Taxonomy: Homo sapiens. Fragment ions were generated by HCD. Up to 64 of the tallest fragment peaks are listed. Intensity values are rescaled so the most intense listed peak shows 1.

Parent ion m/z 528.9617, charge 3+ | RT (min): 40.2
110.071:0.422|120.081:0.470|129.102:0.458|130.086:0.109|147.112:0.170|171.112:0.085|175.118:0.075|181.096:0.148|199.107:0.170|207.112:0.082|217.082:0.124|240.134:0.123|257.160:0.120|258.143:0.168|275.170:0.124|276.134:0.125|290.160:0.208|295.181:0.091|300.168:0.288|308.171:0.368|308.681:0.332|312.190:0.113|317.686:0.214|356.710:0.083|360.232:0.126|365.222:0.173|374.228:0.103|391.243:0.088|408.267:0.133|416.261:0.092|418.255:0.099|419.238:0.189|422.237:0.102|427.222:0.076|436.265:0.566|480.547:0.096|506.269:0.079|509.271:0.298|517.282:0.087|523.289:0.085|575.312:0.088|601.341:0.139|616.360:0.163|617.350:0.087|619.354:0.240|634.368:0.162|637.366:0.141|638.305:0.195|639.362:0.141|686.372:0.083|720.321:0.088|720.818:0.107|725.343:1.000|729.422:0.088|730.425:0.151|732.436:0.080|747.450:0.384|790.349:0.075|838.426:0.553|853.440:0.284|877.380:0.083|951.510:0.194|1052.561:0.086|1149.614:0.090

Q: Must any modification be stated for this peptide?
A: No modifications to list.

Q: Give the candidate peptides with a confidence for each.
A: {"KGIHPTIISESFQK": "99%"}

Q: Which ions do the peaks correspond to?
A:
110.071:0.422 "immonium H"|120.081:0.470 "immonium F"|129.102:0.458 "y1-H2O"|130.086:0.109 "y1-NH3"|147.112:0.170 "y1"|171.112:0.085 "internal GI"|175.118:0.075 "unassigned"|181.096:0.148 "internal PT-H2O"|199.107:0.170 "internal PT"|207.112:0.082 "unassigned"|217.082:0.124 "internal SE"|240.134:0.123 "unassigned"|257.160:0.120 "y2-H2O"|258.143:0.168 "y2-NH3"|275.170:0.124 "y2"|276.134:0.125 "internal FQ"|290.160:0.208 "unassigned"|295.181:0.091 "unassigned"|300.168:0.288 "unassigned"|308.171:0.368 "internal GIH"|308.681:0.332 "b6-H2O^2"|312.190:0.113 "internal PTI"|317.686:0.214 "b6^2"|356.710:0.083 "unassigned"|360.232:0.126 "unassigned"|365.222:0.173 "b7-H2O^2"|374.228:0.103 "b7^2"|391.243:0.088 "unassigned"|408.267:0.133 "a4"|416.261:0.092 "unassigned"|418.255:0.099 "b4-H2O"|419.238:0.189 "b4-NH3"|422.237:0.102 "y3"|427.222:0.076 "unassigned"|436.265:0.566 "b4"|480.547:0.096 "unassigned"|506.269:0.079 "unassigned"|509.271:0.298 "y4"|517.282:0.087 "unassigned"|523.289:0.085 "p-NH3^3"|575.312:0.088 "y10^2"|601.341:0.139 "unassigned"|616.360:0.163 "b6-H2O"|617.350:0.087 "unassigned"|619.354:0.240 "unassigned"|634.368:0.162 "b6"|637.366:0.141 "unassigned"|638.305:0.195 "unassigned"|639.362:0.141 "unassigned"|686.372:0.083 "unassigned"|720.321:0.088 "unassigned"|720.818:0.107 "unassigned"|725.343:1.000 "y6"|729.422:0.088 "unassigned"|730.425:0.151 "b7-NH3"|732.436:0.080 "unassigned"|747.450:0.384 "b7"|790.349:0.075 "unassigned"|838.426:0.553 "y7"|853.440:0.284 "unassigned"|877.380:0.083 "unassigned"|951.510:0.194 "y8"|1052.561:0.086 "y9"|1149.614:0.090 "y10"

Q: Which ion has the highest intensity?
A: At m/z 725.343 the ion is y6, which denotes the last 6 residues (SESFQK), charge 1+.

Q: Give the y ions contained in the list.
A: y1, y2, y3, y4, y6, y7, y8, y9 and y10.